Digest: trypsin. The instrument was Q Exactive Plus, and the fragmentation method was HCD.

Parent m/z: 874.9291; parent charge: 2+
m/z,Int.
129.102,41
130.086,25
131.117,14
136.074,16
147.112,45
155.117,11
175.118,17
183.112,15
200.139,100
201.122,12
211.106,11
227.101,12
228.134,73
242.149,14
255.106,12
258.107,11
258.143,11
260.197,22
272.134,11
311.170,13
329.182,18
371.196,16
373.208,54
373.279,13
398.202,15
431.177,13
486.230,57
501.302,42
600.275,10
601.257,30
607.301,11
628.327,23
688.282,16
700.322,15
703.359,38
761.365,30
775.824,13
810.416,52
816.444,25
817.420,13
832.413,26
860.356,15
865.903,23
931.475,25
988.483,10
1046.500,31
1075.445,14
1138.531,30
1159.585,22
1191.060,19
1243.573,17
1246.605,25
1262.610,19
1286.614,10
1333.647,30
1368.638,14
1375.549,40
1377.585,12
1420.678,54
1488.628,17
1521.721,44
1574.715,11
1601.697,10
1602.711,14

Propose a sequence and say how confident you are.
  NLTSSSLN[Deamidated]DISDKPEK | very strong

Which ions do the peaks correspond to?
y1 = 147.11; y3 = 373.21; y4 = 501.30; y7 = 816.44; y8 = 931.48; y10 = 1159.59; y11 = 1246.61; y12 = 1333.65; y13 = 1420.68; y14 = 1521.72; y14^2 = 761.37; b2 = 228.13; b3 = 329.18; b7 = 703.36; b10 = 1046.50; y1-H2O = 129.10; y1-NH3 = 130.09; y2-H2O = 258.14; b2-NH3 = 211.11; b3-H2O = 311.17; b4-H2O = 398.20; a2 = 200.14; int(SL-H2O) = 183.11; int(SL) = 201.12; int(PE) = 227.10; int(SLN[Deamidated]D) = 431.18

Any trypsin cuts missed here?
Missed sites: 0.

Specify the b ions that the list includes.
b2, b3, b7 and b10.